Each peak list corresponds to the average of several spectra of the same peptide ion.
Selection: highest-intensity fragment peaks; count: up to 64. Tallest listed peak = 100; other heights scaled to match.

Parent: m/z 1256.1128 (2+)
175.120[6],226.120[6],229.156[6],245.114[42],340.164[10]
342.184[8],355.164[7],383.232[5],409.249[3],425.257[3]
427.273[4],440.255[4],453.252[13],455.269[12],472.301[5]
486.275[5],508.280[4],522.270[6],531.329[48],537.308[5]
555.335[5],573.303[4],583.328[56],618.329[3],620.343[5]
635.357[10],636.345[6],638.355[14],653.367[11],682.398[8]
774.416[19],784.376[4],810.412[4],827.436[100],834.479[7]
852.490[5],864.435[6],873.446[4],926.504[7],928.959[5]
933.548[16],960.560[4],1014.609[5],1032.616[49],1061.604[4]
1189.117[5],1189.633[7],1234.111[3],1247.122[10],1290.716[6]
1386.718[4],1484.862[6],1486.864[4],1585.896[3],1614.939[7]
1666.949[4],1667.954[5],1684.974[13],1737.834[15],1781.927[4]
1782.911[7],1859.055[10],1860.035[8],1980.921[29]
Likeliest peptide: Q[Gln->pyro-Glu]SLTLEELYQMFRDGADGVISR
P(correct): 60%
Fragment ions:
175.120 → y1
508.280 → b5-H2O
531.329 → y5
774.416 → y8
784.376 → b7
864.435 → y15^2
928.959 → y16^2
1247.122 → precursor-H2O^2
1737.834 → b14
1980.921 → b17

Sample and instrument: In terms of species, the sample is from Escherichia coli. How were the ions fragmented? By HCD.